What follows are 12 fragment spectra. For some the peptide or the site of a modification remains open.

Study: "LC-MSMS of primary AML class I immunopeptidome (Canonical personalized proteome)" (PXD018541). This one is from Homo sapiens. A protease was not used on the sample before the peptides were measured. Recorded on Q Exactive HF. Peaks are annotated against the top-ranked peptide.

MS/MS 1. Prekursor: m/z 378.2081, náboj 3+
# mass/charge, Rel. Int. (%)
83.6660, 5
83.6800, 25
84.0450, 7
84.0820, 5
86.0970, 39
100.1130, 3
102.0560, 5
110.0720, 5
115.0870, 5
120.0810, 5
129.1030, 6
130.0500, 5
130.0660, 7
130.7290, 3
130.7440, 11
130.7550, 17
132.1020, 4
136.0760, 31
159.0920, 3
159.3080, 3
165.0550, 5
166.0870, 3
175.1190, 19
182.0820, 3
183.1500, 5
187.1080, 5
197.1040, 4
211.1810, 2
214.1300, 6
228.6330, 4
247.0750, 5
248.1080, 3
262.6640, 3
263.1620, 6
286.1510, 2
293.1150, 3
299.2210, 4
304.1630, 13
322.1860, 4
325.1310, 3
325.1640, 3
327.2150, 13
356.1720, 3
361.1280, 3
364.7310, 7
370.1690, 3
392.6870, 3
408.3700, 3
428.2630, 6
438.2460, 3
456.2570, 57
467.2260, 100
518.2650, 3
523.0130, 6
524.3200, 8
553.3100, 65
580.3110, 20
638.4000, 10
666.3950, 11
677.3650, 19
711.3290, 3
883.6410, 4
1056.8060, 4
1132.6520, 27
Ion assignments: 175.1190 (y1 +R) | 304.1630 (y2 +E) | 467.2260 (y3 +Y) | 580.3110 (y4 +L) | 677.3650 (y5 +P) | 214.1300 (b2 +GR) | 327.2150 (b3 +L) | 456.2570 (b4 +E) | 228.6330 (b4++) | 553.3100 (b5 +P) | 666.3950 (b6 +L) | 286.1510 (y2-H2O) | 197.1040 (b2-NH3) | 438.2460 (b4-H2O) | 299.2210 (a3) | 428.2630 (a4) | 638.4000 (a6) | 293.1150 (internal-YE) | 84.0450 (E-H2O immonium) | 86.0970 (L/I immonium) | 102.0560 (E immonium) | 136.0760 (Y immonium)
Call: GRLEPLYER (0.99)
Modified residues: none; Molecular formula: C50H81N15O15; Protein match: CCAAT/enhancer-binding protein alpha (CEBPA, P49715)

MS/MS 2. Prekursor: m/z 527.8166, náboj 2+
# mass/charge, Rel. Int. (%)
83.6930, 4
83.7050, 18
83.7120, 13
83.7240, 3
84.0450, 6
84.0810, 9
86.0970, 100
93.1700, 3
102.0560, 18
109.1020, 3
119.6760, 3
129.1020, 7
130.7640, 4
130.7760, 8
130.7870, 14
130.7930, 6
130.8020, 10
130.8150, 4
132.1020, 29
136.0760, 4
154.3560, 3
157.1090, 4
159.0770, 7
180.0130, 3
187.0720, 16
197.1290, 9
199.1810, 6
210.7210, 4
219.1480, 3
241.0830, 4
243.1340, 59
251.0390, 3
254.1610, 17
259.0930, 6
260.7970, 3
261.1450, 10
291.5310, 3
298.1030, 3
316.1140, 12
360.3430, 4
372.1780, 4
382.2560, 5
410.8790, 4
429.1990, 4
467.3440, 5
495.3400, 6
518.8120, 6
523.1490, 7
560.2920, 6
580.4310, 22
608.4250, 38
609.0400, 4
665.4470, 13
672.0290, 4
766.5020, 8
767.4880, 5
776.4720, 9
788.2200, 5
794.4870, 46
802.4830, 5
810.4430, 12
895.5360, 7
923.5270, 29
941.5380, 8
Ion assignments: 132.1020 (y1 +L) | 261.1450 (y2 +E) | 560.2920 (y5 +IGE) | 254.1610 (b2 +RP) | 382.2560 (b3 +K) | 495.3400 (b4 +L) | 608.4250 (b5 +I) | 665.4470 (b6 +G) | 794.4870 (b7 +E) | 923.5270 (b8 +E) | 243.1340 (y2-H2O) | 372.1780 (y3-H2O) | 429.1990 (y4-H2O) | 776.4720 (b7-H2O) | 467.3440 (a4) | 580.4310 (a5) | 895.5360 (a8) | 518.8120 (parent-H2O++) | 159.0770 (internal-GE-CO) | 187.0720 (internal-GE) | 241.0830 (internal-EE-H2O) | 259.0930 (internal-EE) | 298.1030 (internal-GEE-H2O) | 316.1140 (internal-GEE) | 84.0450 (E-H2O immonium) | 84.0810 (K-NH3 immonium) | 86.0970 (L/I immonium) | 102.0560 (E immonium)
Call: RPKLIGEEL (0.99)
Modified residues: none; Molecular formula: C47H83N13O14; Protein match: Ataxin-3 (ATXN3, P54252)

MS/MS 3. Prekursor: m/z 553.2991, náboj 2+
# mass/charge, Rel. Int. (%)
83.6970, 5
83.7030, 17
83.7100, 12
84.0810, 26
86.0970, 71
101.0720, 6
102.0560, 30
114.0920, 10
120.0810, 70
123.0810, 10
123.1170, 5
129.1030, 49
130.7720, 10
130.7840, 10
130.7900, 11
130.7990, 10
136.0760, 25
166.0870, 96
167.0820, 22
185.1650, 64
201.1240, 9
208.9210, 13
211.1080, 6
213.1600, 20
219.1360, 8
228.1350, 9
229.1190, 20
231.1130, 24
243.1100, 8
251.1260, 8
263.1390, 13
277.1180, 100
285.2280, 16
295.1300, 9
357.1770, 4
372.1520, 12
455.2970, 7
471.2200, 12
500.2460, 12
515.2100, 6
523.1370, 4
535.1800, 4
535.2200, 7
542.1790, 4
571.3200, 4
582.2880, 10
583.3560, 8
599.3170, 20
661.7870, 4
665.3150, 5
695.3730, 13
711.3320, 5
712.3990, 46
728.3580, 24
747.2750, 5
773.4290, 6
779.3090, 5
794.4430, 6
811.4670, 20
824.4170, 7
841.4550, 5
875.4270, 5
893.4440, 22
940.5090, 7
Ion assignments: 166.0870 (y1 +F) | 295.1300 (y2 +E) | 893.4440 (y7) | 213.1600 (b2 +VL) | 455.2970 (b4 +KN) | 583.3560 (b5 +Q) | 712.3990 (b6 +E) | 811.4670 (b7 +V) | 940.5090 (b8 +E) | 277.1180 (y2-H2O) | 875.4270 (y7-H2O) | 695.3730 (b6-NH3) | 794.4430 (b7-NH3) | 185.1650 (a2) | 201.1240 (internal-EV-CO) | 211.1080 (internal-EV-H2O) | 229.1190 (internal-EV) | 243.1100 (internal-NQ) | 357.1770 (internal-QEV) | 372.1520 (internal-NQE) | 471.2200 (internal-NQEV) | 500.2460 (internal-KNQE) | 84.0810 (K-NH3 immonium) | 86.0970 (L/I immonium) | 101.0720 (Q immonium) | 102.0560 (E immonium) | 120.0810 (F immonium)
Call: VLKNQEVEF (0.99)
Modified residues: none; Molecular formula: C50H80N12O16; Protein match: Iron-responsive element-binding protein 2 (IREB2, P48200)

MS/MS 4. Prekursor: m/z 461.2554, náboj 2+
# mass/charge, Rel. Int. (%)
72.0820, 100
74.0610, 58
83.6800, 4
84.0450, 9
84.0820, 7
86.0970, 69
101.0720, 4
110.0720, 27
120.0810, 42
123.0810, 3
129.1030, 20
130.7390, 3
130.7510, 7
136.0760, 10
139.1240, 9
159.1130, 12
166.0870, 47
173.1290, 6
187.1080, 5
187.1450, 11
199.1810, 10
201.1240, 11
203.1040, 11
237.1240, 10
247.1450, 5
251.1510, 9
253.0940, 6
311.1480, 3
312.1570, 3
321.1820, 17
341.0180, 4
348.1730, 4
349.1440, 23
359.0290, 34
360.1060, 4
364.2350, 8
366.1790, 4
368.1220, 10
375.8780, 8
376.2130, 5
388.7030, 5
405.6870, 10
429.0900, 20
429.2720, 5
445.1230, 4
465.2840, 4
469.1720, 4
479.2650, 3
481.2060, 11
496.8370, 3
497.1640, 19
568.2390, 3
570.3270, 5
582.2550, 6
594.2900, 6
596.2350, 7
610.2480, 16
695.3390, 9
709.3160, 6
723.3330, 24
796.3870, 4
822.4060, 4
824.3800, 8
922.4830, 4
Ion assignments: 166.0870 (y1 +F) | 237.1240 (y2 +A) | 187.1080 (b2 +SV) | 159.1130 (a2) | 72.0820 (V immonium) | 84.0820 (K-NH3 immonium) | 120.0810 (F immonium)
Call: SVKPSVSAF (0.40)

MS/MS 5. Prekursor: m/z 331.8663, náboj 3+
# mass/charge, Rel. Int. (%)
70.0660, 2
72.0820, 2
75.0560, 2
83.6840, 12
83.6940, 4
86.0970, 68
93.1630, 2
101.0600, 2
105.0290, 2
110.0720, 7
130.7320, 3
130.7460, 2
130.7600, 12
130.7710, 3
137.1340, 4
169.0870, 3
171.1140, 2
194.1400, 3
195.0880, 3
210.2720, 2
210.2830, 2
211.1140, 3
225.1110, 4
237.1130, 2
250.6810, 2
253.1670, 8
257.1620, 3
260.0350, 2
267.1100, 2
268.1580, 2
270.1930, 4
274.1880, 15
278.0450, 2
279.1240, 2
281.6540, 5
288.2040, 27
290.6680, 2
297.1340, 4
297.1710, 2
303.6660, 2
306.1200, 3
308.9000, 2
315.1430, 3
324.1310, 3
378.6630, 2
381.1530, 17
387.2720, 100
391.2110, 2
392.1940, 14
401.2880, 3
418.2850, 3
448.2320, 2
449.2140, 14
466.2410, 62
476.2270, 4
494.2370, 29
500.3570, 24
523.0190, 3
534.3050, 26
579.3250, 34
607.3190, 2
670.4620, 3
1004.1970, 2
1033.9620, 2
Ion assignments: 274.1880 (y2 +RV) | 387.2720 (y3 +I) | 194.1400 (y3++) | 500.3570 (y4 +I) | 250.6810 (y4++) | 670.4620 (y6 +GL) | 324.1310 (b3 +GEH) | 381.1530 (b4 +G) | 494.2370 (b5 +L) | 607.3190 (b6 +I) | 257.1620 (y2-NH3) | 306.1200 (b3-H2O) | 476.2270 (b5-H2O) | 466.2410 (a5) | 579.3250 (a6) | 171.1140 (internal-GL) | 195.0880 (internal-HG) | 267.1100 (internal-EH) | 270.1930 (internal-IR) | 72.0820 (V immonium) | 86.0970 (L/I immonium) | 110.0720 (H immonium)
Call: GEHGLIIRV (0.99)
Modified residues: none; Molecular formula: C44H76N14O12; Protein match: Nardilysin (NRDC, O43847)

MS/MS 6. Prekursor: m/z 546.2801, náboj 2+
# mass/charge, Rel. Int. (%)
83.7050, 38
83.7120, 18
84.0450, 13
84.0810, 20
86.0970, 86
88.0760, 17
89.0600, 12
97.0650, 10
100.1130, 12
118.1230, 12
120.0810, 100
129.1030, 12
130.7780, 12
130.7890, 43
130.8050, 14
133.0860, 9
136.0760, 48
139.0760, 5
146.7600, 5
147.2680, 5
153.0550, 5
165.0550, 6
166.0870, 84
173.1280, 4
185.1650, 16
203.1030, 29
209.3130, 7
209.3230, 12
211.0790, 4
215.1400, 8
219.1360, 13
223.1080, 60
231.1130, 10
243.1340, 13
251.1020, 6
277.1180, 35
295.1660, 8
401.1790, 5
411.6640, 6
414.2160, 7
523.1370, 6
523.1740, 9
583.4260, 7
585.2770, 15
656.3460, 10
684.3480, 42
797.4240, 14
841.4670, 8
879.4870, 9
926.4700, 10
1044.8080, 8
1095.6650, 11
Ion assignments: 166.0870 (y1 +F) | 414.2160 (b3 +IYH) | 585.2770 (b5 +NG) | 684.3480 (b6 +V) | 797.4240 (b7 +L) | 926.4700 (b8 +E) | 277.1180 (y2-H2O) | 215.1400 (internal-LE-CO) | 243.1340 (internal-LE) | 84.0450 (E-H2O immonium) | 86.0970 (L/I immonium) | 120.0810 (F immonium) | 136.0760 (Y immonium)
Call: IYHNGVLEF (0.99)
Modified residues: none; Molecular formula: C52H74N12O14; Protein match: PR domain zinc finger protein 4 (PRDM4, Q9UKN5)

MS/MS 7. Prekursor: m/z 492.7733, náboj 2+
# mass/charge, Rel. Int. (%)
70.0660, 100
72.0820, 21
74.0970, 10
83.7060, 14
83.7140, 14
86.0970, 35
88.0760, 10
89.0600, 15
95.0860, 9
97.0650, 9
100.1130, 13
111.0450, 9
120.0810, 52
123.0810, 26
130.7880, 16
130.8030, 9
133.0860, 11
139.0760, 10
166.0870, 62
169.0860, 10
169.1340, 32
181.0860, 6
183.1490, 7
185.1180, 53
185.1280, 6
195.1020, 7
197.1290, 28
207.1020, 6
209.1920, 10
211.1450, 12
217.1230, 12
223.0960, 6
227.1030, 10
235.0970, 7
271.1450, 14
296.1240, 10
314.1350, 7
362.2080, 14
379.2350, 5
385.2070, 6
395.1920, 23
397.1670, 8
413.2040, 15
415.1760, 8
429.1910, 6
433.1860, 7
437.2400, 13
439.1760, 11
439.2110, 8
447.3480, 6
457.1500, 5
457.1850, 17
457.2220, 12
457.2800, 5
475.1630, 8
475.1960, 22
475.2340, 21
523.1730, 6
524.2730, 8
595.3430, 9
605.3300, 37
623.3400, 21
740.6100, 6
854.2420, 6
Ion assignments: 166.0870 (y1 +F) | 362.2080 (y3 +PV) | 211.1450 (b2 +PL) | 437.2400 (b4 +PE) | 524.2730 (b5 +S) | 623.3400 (b6 +V) | 605.3300 (b6-H2O) | 183.1490 (a2) | 595.3430 (a6) | 296.1240 (internal-PES-H2O) | 314.1350 (internal-PES) | 413.2040 (internal-PESV) | 70.0660 (P immonium) | 72.0820 (V immonium) | 86.0970 (L/I immonium) | 120.0810 (F immonium)
Call: PLPESVPVF (0.99)
Modified residues: none; Molecular formula: C48H73N9O13; Protein match: DENN domain-containing protein 4B (DENND4B, O75064)

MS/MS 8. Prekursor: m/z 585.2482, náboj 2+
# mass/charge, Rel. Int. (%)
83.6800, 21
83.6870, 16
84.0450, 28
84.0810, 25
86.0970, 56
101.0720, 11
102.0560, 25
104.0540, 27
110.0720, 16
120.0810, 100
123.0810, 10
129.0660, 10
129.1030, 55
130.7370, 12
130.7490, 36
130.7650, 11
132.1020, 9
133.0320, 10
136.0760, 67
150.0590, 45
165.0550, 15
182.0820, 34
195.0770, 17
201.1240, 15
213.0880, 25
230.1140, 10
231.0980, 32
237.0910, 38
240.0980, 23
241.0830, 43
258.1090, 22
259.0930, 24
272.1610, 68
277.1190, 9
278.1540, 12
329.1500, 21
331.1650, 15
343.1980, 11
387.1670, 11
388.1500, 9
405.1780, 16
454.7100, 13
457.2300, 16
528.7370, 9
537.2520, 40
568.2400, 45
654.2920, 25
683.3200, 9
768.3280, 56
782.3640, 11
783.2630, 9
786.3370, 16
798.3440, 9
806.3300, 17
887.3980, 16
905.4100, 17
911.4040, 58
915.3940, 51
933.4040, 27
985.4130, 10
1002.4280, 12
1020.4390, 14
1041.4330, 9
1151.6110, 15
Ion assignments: 150.0590 (y1 +M) | 237.0910 (y2 +S) | 782.3640 (y6) | 911.4040 (y7 +E) | 259.0930 (b2 +EE) | 786.3370 (b6) | 933.4040 (b7 +F) | 1020.4390 (b8 +S) | 241.0830 (b2-H2O) | 768.3280 (b6-H2O) | 915.3940 (b7-H2O) | 1002.4280 (b8-H2O) | 102.0560 (a1) | 231.0980 (a2) | 905.4100 (a7) | 84.0450 (E-H2O immonium) | 101.0720 (Q immonium) | 104.0540 (M immonium) | 120.0810 (F immonium)
Call: EEEQRNFSM (0.99)
Modified residues: none; Molecular formula: C47H72N14O19S; Protein match: GRB10-interacting GYF protein 2 (GIGYF2, Q6Y7W6)

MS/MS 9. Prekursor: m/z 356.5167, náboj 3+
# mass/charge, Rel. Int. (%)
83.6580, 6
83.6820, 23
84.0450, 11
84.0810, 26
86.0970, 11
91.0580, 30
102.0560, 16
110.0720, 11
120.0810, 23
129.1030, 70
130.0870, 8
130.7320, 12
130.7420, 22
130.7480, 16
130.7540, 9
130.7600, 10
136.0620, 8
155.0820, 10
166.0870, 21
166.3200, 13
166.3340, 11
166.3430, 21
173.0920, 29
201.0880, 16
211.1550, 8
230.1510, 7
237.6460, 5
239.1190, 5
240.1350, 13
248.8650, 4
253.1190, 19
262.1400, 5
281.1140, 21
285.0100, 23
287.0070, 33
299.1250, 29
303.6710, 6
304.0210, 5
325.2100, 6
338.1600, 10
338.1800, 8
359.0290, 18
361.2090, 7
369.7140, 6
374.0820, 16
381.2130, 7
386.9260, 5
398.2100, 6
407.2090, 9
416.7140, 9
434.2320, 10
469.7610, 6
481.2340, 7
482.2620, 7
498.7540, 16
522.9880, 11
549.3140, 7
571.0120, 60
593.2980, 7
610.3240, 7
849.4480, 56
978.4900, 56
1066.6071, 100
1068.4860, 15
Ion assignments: 166.0870 (y1 +F) | 253.1190 (y2 +S) | 381.2130 (y3 +K) | 482.2620 (y4 +T) | 610.3240 (y5 +Q) | 369.7140 (y6++ +K) | 434.2320 (y7++ +E) | 498.7540 (y8++ +E) | 201.0880 (b2 +AE) | 593.2980 (y5-NH3) | 849.4480 (y7-H2O) | 978.4900 (y8-H2O) | 173.0920 (a2) | 84.0450 (E-H2O immonium) | 84.0810 (K-NH3 immonium) | 102.0560 (E immonium) | 120.0810 (F immonium)
Call: AEEKQTKSF (0.99)
Modified residues: none; Molecular formula: C46H74N12O17; Protein match: Vigilin (HDLBP, Q00341)

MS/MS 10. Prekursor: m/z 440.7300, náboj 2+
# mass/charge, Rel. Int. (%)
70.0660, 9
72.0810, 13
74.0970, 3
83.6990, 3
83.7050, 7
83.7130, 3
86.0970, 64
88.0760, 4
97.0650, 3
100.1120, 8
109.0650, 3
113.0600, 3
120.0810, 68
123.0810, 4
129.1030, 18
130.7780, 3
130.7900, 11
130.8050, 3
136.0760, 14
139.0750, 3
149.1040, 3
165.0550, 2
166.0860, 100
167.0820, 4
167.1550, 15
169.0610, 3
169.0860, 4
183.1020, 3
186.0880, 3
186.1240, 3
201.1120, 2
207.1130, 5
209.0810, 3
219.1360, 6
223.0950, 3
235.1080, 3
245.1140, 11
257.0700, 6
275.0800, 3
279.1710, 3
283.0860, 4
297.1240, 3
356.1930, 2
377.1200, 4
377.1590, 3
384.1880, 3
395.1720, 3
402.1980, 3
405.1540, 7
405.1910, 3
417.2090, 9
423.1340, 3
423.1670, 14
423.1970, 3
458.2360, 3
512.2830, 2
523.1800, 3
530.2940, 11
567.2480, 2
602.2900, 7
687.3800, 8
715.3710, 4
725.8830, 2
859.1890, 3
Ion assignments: 166.0860 (y1 +F) | 279.1710 (y2 +L) | 186.0880 (b2 +GQ) | 458.2360 (b5 +KGS) | 602.2900 (b7 +SG) | 715.3710 (b8 +L) | 169.0610 (b2-NH3) | 687.3800 (a8) | 186.1240 (internal-KG) | 86.0970 (L/I immonium) | 120.0810 (F immonium)
Call: GQKGSSGLF (0.95)
Modified residues: none; Molecular formula: C38H61N11O13; Protein match: Polyphosphoinositide phosphatase (FIG4, Q92562)

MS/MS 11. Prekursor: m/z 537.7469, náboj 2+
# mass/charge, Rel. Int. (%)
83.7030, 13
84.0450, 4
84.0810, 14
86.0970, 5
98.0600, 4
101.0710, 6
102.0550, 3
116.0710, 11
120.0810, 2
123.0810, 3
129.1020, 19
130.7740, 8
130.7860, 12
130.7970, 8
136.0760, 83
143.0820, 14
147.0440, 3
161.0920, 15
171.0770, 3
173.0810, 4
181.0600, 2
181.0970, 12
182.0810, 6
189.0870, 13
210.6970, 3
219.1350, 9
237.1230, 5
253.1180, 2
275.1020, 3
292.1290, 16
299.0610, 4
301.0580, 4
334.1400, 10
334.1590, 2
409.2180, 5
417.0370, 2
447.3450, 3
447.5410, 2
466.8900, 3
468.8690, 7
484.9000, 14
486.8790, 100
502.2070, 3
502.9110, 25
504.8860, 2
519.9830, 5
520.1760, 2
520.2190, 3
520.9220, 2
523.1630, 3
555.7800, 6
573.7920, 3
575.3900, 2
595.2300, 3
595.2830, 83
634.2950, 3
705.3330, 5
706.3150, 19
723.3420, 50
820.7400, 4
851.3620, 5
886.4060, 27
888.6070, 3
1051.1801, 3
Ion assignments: 182.0810 (y1 +Y) | 253.1180 (y2 +A) | 409.2180 (y3 +R) | 595.2830 (y5 +GE) | 723.3420 (y6 +Q) | 886.4060 (y7 +Y) | 189.0870 (b2 +ST) | 705.3330 (y6-H2O) | 706.3150 (y6-NH3) | 171.0770 (b2-H2O) | 334.1400 (b3-H2O) | 161.0920 (a2) | 292.1290 (internal-YQ) | 84.0450 (E-H2O immonium) | 101.0710 (Q immonium) | 102.0550 (E immonium) | 136.0760 (Y immonium)
Call: STYQGERAY (0.99)
Modified residues: none; Molecular formula: C46H67N13O17; Protein match: Regulator of nonsense transcripts 1 (UPF1, Q92900)

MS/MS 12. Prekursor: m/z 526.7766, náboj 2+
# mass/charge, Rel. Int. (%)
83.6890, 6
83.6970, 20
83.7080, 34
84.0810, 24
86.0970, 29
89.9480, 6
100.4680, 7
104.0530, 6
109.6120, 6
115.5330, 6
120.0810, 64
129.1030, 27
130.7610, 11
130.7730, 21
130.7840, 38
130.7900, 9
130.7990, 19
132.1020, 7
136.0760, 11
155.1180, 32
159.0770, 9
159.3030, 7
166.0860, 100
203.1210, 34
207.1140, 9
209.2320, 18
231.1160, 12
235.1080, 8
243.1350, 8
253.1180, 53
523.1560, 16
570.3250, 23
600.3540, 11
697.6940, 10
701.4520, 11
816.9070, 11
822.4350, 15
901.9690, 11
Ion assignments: 166.0860 (y1 +F) | 253.1180 (y2 +S) | 822.4350 (y7) | 231.1160 (b2 +VM) | 600.3540 (b5 +KQL) | 235.1080 (y2-H2O) | 203.1210 (a2) | 159.0770 (internal-AS) | 243.1350 (internal-LE) | 84.0810 (K-NH3 immonium) | 86.0970 (L/I immonium) | 104.0530 (M immonium) | 120.0810 (F immonium)
Call: VMKQLEASF (0.98)
Modified residues: none; Molecular formula: C47H77N11O14S; Protein match: Rho family-interacting cell polarization regulator 2 (RIPOR2, Q9Y4F9)